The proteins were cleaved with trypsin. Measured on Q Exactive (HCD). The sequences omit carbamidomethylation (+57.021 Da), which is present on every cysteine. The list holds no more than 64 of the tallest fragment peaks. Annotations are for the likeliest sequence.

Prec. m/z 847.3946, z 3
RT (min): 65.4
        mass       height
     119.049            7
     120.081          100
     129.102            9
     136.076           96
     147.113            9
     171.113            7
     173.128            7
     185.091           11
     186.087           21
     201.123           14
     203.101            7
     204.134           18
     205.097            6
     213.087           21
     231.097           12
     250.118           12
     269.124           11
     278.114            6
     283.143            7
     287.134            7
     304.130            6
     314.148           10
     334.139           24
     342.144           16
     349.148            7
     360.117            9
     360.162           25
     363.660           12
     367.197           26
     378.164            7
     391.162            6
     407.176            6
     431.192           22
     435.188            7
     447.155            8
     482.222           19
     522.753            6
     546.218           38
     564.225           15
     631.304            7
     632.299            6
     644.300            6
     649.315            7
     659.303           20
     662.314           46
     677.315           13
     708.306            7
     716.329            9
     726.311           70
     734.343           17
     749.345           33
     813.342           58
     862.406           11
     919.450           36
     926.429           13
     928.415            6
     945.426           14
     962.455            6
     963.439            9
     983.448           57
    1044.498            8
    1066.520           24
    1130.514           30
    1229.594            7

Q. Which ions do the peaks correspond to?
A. imm. F = 120.081, y1-H2O = 129.102, imm. Y = 136.076, y1 = 147.113, int. IG = 171.113, int. TV-CO = 173.128, int. SP = 185.091, int. GQ = 186.087, int. TV = 201.123, a2 = 203.101, y2 = 204.134, int. FG = 205.097, b2-H2O = 213.087, b2 = 231.097, int. NY-CO = 250.118, int. GQT-H2O = 269.124, int. NY = 278.114, int. GQT = 287.134, int. FAD = 334.139, int. ANY = 349.148, y6++ = 363.660, y3 = 367.197, b3 = 378.164, y7++ = 407.176, b4-H2O = 431.192, int. TFAD = 435.188, int. SPM[Oxidation]D = 447.155, y4 = 482.222, b5-H2O = 546.218, b5 = 564.225, a6 = 649.315, b6-H2O = 659.303, y6-CH4SO = 662.314, b6 = 677.315, y6-H2O = 708.306, b7-H2O = 716.329, y6 = 726.311, b7 = 734.343, y7-CH4SO = 749.345, y7 = 813.342, y9-CH4SO = 919.450, y8 = 926.429, b9-H2O = 945.426, b9 = 963.439, y9 = 983.448, b10-H2O = 1044.498, y10-CH4SO = 1066.520, y10 = 1130.514

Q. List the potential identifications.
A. ETFADIGQTVANYFGLSPM[Oxidation]DYGK
Confidence in the match: 99%
Close rivals: -